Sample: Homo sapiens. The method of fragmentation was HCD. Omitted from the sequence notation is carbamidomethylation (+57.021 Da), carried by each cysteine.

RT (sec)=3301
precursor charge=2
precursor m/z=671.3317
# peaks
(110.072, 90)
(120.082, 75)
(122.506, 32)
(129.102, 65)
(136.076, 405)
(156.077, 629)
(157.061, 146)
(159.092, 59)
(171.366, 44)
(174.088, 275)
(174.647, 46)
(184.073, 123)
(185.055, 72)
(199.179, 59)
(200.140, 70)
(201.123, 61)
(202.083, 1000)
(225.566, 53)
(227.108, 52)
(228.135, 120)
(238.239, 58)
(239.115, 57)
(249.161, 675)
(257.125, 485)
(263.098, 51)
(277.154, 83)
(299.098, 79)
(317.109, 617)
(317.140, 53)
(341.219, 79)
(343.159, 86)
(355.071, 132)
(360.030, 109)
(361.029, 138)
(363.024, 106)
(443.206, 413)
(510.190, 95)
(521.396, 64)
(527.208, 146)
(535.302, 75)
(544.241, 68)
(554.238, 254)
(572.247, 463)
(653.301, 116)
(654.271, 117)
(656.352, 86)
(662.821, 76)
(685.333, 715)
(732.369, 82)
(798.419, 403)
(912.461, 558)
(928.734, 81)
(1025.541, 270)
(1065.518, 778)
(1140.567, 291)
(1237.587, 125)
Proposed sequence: NSDLNLLEWTH (high)
Mods: none | Monoisotopic mass: 1340.6361 Da | Precursor mass error: +9.5 ppm | Bond coverage: 9 of 10 | From protein: Sentrin-specific protease 2 (SENP2, Q9HC62) | Location: 521-531 | Measured neutral mass: 1340.649 Da | Residues the ladder does not order: N1-S2
Explained peaks: 156.077 is y1; 257.125 is y2; 443.206 is y3; 572.247 is y4; 685.333 is y5; 798.419 is y6; 912.461 is y7; 1025.541 is y8; 1140.567 is y9; 202.083 is b2; 317.109 is b3; 544.241 is b5; 239.115 is y2-H2O; 554.238 is y4-H2O; 184.073 is b2-H2O; 185.055 is b2-NH3; 299.098 is b3-H2O; 527.208 is b5-NH3; 174.088 is a2; 662.821 is precursor-NH3++; 200.140 is internal-LN-CO; 228.135 is internal-LN; 341.219 is internal-LNL; 110.072 is immonium H; 159.092 is immonium W